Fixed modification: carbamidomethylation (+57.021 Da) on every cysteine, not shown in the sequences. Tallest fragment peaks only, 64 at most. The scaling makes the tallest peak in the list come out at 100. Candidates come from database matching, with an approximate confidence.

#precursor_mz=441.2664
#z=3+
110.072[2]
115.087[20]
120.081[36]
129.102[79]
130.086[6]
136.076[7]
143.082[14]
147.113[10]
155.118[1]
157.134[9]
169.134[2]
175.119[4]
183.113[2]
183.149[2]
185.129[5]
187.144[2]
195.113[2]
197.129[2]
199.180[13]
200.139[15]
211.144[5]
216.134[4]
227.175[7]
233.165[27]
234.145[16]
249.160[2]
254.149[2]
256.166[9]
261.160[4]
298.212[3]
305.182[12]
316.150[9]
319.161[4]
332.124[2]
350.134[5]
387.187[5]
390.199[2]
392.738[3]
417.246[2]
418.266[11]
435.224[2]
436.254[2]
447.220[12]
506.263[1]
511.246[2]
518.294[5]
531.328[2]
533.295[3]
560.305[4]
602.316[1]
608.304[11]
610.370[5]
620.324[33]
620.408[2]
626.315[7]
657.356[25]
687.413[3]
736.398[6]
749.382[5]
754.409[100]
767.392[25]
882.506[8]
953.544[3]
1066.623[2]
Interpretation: AALLAKPPLGAGDK
Confidence: 0.99
Mods: none
Chemical formula: C60H104N16O17
Monoisotopic mass: 1320.7765 Da
Precursor error: +0.6 ppm
Share of listed intensity explained: 49%
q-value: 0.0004
Residues the ladder does not order: G12-D13
Annotation: a2 115.087; y1-H2O 129.102; y1-NH3 130.086; b2 143.082; y1 147.113; b3 256.166; ALL internal 298.212; y3 319.161; y4 390.199; PPLGA internal 436.254; y5 447.220; y6 560.305; y7 657.356; y8-H2O 736.398; y8 754.409; y9 882.506; y10 953.544; y11 1066.623

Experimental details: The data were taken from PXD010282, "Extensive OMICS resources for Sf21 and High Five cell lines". Organisms in this study: Spodoptera frugiperda and Trichoplusia ni. The sample: strain: Sf21; material: cells; extract: tryptic peptides, high pH reversed-phase prefractionated; method: MaxQuant Andromeda peak list, HCD FTMS. The proteins had been digested by trypsin. Multiply charged fragments may be listed at their singly charged m/z, since the data were charge-deconvoluted.